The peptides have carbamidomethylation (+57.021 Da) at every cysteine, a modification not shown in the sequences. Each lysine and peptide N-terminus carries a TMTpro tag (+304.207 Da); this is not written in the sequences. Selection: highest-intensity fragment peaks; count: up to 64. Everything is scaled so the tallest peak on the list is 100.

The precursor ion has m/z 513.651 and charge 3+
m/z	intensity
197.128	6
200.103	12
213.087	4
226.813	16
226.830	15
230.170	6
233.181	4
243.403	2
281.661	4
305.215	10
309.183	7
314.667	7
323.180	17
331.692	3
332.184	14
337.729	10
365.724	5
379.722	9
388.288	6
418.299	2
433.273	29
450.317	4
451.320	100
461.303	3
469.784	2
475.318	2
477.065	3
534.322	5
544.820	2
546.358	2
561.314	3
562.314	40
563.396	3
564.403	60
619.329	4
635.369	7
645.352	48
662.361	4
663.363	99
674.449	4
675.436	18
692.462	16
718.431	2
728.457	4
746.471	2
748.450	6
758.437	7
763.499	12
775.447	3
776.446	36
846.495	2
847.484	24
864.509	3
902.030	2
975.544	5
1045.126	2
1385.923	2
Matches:
1. QETIAQLK (0.99)
Chemical formula: C56[13C]14H121N13[15N]4O20 | Theoretical neutral mass: 1537.9325 Da | Observed mass: 1537.931 Da
Peak assignments: {"451.320": "y1 +K", "564.403": "y2 +L", "692.462": "y3 +Q", "763.499": "y4 +A", "433.273": "b1 +Q", "562.314": "b2 +E", "663.363": "b3 +T", "776.446": "b4 +I", "847.484": "b5 +A", "975.544": "b6 +Q", "674.449": "y3-H2O", "675.436": "y3-NH3", "746.471": "y4-NH3", "645.352": "b3-H2O", "758.437": "b4-H2O", "534.322": "a2", "635.369": "a3", "748.450": "a4", "200.103": "int(AQ)", "305.215": "intact tag"}

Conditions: enzyme=trypsin. Mass spectrometer: Orbitrap Fusion Lumos.